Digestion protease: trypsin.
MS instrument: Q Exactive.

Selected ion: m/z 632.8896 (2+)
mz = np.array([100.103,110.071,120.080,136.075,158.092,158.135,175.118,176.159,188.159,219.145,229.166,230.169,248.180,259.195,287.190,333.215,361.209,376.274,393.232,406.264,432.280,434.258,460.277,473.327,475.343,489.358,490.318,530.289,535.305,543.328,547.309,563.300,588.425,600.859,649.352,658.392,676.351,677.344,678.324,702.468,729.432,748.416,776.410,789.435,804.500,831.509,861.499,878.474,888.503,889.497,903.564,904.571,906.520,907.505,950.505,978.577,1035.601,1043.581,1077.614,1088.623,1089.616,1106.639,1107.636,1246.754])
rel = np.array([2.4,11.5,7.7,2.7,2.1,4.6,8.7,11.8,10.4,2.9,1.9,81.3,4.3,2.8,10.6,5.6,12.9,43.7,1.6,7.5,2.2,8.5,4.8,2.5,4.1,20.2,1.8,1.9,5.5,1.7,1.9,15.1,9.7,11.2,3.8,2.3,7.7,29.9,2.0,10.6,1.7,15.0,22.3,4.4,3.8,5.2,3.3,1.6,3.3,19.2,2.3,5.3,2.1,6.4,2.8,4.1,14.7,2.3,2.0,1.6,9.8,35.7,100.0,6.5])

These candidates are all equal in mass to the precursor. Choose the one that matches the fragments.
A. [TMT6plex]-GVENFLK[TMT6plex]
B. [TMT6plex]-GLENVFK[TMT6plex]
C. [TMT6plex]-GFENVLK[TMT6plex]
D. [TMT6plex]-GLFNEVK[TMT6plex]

Best fit: C

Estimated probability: 99%
Peak annotations: 120.080 is imm F, 230.169 is tag ion, 259.195 is a1, 287.190 is b1, 376.274 is y1, 406.264 is a2, 434.258 is b2, 489.358 is y2, 535.305 is a3, 563.300 is b3, 588.425 is y3, 649.352 is a4, 677.344 is b4, 702.468 is y4, 748.416 is a5, 776.410 is b5, 831.509 is y5, 861.499 is a6, 889.497 is b6, 978.577 is y6